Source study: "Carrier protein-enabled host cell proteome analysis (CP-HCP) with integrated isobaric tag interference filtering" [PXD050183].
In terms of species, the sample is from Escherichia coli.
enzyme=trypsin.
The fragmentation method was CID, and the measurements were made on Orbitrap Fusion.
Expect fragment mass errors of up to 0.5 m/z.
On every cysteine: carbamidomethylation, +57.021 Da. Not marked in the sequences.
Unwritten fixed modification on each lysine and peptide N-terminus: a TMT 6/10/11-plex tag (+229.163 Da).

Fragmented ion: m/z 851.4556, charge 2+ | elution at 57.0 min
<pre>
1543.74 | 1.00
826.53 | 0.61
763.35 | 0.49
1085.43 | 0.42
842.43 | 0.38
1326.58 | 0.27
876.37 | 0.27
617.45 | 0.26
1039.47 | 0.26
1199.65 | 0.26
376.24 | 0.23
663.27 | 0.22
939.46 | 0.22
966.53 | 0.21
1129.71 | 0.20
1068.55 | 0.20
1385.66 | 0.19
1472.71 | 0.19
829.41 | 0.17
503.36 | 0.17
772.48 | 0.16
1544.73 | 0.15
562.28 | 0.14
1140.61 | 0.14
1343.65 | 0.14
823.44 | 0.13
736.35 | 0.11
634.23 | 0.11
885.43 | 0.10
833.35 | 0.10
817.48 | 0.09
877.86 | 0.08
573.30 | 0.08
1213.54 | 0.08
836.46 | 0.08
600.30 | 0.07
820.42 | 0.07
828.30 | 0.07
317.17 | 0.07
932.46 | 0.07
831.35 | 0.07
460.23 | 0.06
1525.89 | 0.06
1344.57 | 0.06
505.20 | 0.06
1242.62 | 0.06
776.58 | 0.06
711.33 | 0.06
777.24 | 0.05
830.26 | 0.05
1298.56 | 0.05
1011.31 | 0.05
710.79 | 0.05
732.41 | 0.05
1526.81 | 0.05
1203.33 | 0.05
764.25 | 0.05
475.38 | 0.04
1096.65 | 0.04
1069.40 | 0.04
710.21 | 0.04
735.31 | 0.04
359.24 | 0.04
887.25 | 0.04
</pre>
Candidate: SWMEIYTGEK (confident, 99%)
Mods: only the fixed ones
Molecular formula: C72[13C]8H122N14[15N]2O22S
Calculated monoisotopic mass: 1700.8849 Da
Precursor mass error: +6.9 ppm
Organism: Escherichia coli
Order not shown by the fragments: none
Annotated peaks:
317.17 b1
359.24 y1-NH3
376.24 y1
475.38 a2
503.36 b2
505.20 y2
562.28 y3
600.30 y8²⁺
634.23 b3
663.27 y4
735.31 a4
763.35 b4
764.25 b4 isotope
826.53 y5
842.43 p-H2O²⁺
876.37 b5
939.46 y6
1039.47 b6
1068.55 y7
1069.40 y7 isotope
1140.61 b7
1199.65 y8
1298.56 a9
1326.58 b9
1385.66 y9